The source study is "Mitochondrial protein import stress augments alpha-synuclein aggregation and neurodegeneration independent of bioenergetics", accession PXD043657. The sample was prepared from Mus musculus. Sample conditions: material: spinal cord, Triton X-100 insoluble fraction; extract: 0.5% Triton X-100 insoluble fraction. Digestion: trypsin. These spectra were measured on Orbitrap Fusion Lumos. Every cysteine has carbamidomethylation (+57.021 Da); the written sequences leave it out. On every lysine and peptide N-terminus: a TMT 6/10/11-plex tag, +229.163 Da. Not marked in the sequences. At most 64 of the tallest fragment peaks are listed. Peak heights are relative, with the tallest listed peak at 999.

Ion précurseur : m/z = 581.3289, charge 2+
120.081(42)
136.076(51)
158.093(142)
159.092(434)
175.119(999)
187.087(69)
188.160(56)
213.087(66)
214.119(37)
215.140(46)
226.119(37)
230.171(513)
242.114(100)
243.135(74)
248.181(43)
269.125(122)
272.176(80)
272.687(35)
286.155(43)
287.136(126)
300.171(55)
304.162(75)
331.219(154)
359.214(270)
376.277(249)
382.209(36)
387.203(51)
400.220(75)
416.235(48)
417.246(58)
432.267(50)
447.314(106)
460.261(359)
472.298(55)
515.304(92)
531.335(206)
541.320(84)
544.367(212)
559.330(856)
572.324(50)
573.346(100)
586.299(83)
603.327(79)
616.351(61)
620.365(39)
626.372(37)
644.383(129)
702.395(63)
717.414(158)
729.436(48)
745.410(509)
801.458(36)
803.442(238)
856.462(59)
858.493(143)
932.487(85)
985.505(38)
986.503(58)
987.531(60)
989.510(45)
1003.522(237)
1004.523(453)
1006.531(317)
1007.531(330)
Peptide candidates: {"ETVWLER": "almost certain, 99%"}
Modifications: only the fixed ones; Elemental formula: C50[13C]4H85N12[15N]O15; Explained intensity: 63%; Backbone bonds with an ion: 6 of 6; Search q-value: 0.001; Source protein: Ensconsin (Map7, O88735); Species: Mus musculus
Assignments:
y1 175.119
b3 559.330
cleaved tag 230.171
b4 745.410
imm. W 159.092
b2 460.261
b1 359.214
y6 803.442
a3 531.335
a4 717.414
a1 331.219
b5 858.493
y1-NH3 158.093
y2-NH3 287.136
b3-H2O 541.320
y4-NH3 586.299
internal-WL-CO 272.176
y4 603.327
y3-NH3 400.220
y2 304.162
internal-LE 243.135
y5 702.395
b6 987.531
y3 417.246
internal-WL 300.171
internal-TVW 387.203
a2 432.267
parent-H2O(2+) 572.324
internal-LE-CO 215.140
y2-H2O 286.155